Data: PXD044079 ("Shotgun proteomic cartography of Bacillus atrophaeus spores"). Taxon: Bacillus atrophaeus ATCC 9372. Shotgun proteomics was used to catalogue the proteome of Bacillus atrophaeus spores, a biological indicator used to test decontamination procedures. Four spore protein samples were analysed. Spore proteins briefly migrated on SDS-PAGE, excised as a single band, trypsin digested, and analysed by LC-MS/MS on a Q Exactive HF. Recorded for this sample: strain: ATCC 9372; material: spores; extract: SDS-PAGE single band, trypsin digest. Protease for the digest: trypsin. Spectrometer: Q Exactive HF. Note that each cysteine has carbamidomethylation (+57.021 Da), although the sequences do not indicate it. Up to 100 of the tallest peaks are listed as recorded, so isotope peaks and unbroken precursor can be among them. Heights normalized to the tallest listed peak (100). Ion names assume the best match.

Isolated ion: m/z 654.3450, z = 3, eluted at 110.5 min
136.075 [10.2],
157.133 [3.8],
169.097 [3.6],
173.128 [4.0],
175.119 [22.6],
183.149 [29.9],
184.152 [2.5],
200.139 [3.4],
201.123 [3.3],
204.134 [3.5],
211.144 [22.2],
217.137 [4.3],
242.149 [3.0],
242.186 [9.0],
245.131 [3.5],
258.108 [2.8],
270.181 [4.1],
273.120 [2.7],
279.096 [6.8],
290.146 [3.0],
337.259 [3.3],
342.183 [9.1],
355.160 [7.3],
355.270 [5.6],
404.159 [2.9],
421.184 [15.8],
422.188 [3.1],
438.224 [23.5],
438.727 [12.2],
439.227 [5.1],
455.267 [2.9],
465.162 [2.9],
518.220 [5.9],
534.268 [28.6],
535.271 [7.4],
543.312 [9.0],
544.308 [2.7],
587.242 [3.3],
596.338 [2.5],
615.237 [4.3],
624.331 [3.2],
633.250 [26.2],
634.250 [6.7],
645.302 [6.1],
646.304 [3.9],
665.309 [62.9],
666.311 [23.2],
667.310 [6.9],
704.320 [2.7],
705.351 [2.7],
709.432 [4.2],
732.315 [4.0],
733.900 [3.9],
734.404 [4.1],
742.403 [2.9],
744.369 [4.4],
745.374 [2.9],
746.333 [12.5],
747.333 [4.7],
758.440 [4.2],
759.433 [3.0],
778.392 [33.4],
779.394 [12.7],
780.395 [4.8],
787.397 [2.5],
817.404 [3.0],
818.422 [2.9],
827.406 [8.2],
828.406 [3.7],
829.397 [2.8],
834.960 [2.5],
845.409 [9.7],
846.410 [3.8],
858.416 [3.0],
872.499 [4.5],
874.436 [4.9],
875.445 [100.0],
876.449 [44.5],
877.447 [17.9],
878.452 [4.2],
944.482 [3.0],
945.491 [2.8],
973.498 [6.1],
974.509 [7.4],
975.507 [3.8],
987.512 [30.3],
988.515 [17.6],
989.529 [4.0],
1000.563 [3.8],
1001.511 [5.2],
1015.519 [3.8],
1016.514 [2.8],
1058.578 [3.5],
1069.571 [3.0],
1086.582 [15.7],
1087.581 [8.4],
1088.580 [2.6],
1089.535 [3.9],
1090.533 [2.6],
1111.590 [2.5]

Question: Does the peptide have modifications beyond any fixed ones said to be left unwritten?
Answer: Negative.

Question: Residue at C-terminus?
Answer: Arginine, symbol R.

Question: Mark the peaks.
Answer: 136.075 [imm(Y)] | 169.097 [internal PA] | 175.119 [y1] | 183.149 [internal LP-CO] | 184.152 [internal LP-CO isotope] | 211.144 [internal LP] | 217.137 [internal LM-CO] | 242.186 [b2] | 245.131 [internal LM] | 258.108 [internal AGE] | 273.120 [y2-NH3] | 279.096 [internal YD] | 290.146 [y2] | 337.259 [b3-H2O] | 342.183 [internal PLM] | 355.160 [internal PAGE] | 355.270 [b3] | 404.159 [y3-NH3] | 421.184 [y3] | 422.188 [y3 isotope] | 438.224 [y7++] | 438.727 [y7++ isotope] | 439.227 [y7++ 2nd isotope] | 455.267 [internal PLMI] | 465.162 [internal GEYD] | 518.220 [internal PAGEY] | 534.268 [y4] | 535.271 [y4 isotope] | 633.250 [internal PAGEYD] | 634.250 [internal PAGEYD isotope] | 665.309 [y5] | 666.311 [y5 isotope] | 667.310 [y5 2nd isotope] | 778.392 [y6] | 779.394 [y6 isotope] | 780.395 [y6 2nd isotope] | 858.416 [y7-NH3] | 875.445 [y7] | 876.449 [y7 isotope] | 877.447 [y7 2nd isotope] | 878.452 [y7 3rd isotope] | 974.509 [y8] | 975.507 [y8 isotope] | 987.512 [b9] | 988.515 [b9 isotope] | 1086.582 [b10] | 1087.581 [b10 isotope] | 1088.580 [b10 2nd isotope] | 1089.535 [y9] | 1090.533 [y9 isotope]

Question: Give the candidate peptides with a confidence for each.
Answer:
* LKLPAGEYDVPLMIMDR, probability 99%

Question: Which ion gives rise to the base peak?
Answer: Peak at m/z 875.445, assigned y7: the last 7 residues (PLMIMDR), charge 1+.

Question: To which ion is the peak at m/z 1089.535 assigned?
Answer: That peak, m/z 1089.535, is y9: the last 9 residues (DVPLMIMDR), charge 1+.

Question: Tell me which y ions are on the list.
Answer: y1, y2, y3, y4, y5, y6, y7, y8 and y9.